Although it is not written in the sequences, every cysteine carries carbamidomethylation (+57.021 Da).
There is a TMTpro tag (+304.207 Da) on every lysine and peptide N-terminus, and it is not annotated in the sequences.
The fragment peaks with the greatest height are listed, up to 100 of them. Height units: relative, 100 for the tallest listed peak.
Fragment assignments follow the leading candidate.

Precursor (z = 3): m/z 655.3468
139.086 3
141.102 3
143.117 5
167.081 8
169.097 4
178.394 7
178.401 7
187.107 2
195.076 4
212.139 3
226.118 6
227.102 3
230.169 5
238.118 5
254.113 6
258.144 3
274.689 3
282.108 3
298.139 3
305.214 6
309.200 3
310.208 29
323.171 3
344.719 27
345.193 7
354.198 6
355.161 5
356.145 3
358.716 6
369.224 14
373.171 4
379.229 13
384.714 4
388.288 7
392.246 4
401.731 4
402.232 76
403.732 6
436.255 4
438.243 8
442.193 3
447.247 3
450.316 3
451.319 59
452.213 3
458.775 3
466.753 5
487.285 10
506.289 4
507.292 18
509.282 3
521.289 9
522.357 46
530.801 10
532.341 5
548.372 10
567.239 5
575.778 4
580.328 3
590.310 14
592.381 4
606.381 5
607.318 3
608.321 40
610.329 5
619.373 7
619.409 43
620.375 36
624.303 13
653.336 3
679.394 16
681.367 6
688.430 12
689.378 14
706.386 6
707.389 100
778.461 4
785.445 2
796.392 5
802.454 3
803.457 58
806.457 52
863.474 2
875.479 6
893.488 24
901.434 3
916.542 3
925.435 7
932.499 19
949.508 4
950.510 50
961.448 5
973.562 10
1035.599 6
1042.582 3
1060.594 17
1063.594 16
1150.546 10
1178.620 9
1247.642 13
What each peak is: {"451.319": "y1", "522.357": "y2", "619.409": "y3", "310.208": "y3^2+", "901.434": "y5", "392.246": "b1", "521.289": "b2", "608.321": "b3", "707.389": "b4", "806.457": "b5", "893.488": "b6", "950.510": "b7", "1063.594": "b8", "1178.620": "b9", "688.430": "y4-98", "344.719": "y4-98^2+", "803.457": "y5-98", "402.232": "y5-98^2+", "916.542": "y6-98", "458.775": "y6-98^2+", "973.562": "y7-98", "487.285": "y7-98^2+", "1060.594": "y8-98", "530.801": "y8-98^2+", "590.310": "b3-18", "689.378": "b4-18", "875.479": "b6-18", "932.499": "b7-18", "1247.642": "b10-98", "580.328": "a3", "679.394": "a4", "778.461": "a5", "1035.599": "a8", "141.102": "int. PA-28", "169.097": "int. PA", "187.107": "int. SV", "258.144": "int. SGL", "373.171": "int. SGLD", "305.214": "tag ion"}
Peptide: SESVVSGLDS[Phospho]PAK
Match probability: 99%
PTMs: phosphorylation on S10
Formula: C69[13C]14H141N16[15N]4O31P
Calculated mass: 1963.0160 Da
From protein: Citron Rho-interacting kinase (CIT, O14578)
Residues: 431-443
Protein's organism: Homo sapiens
Observed mass: 1963.019 Da
Stretches of unproven order: none

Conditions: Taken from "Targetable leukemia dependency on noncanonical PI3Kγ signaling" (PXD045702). The specimen is from Homo sapiens. Experimental condition: extract: phosphopeptide enrichment (Fe-NTA). Enzyme: trypsin. These are HCD spectra acquired on Orbitrap Fusion Lumos.